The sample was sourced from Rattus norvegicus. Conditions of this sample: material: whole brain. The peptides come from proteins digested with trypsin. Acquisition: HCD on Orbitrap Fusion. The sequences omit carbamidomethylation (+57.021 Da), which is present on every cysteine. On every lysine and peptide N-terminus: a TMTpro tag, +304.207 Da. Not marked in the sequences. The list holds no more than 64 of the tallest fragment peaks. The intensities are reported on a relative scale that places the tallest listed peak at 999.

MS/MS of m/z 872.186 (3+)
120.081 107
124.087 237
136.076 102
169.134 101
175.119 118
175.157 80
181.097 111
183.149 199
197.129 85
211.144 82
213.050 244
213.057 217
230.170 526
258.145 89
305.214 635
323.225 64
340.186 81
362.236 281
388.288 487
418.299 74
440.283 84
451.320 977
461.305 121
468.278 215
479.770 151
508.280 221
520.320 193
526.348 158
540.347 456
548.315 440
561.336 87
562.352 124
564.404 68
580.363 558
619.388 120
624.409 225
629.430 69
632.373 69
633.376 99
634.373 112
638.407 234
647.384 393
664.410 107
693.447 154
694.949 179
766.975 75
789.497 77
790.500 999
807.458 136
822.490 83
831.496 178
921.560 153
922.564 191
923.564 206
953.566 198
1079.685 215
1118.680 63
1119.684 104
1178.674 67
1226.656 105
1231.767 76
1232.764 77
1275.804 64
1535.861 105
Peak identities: imm. Y (136.076), internal PV-28 (169.134), internal PL-28 (183.149), internal PV (197.129), internal PL (211.144), internal IGS (258.145), intact tag (305.214), internal PLE (340.186), b1 (362.236), y1 (451.320), y5-18^2+ (468.278), a2 (520.320), b4^2+ (540.347), b2 (548.315), y2-18 (562.352), y2 (580.363), a3 (619.388), internal VKP (629.430), b6^2+ (638.407), b3 (647.384), y3 (693.447), b7^2+ (694.949), b9^2+ (766.975), y4 (790.500), b10-18^2+ (822.490), b10^2+ (831.496), y5 (953.566), b4 (1079.685), y8 (1226.656), b6 (1275.804), y11 (1535.861)
Possible identities:
1. GWVKPVIGSEYPLEK (0.99)
PTMs: only the fixed ones | Elemental formula: C105[13C]21H199N21[15N]6O31 | Monoisotopic mass: 2613.5352 Da | Backbone bonds with an ion: 12 of 14 | Taxon: Rattus norvegicus | Order taken from the database: P5-V6, G8-S9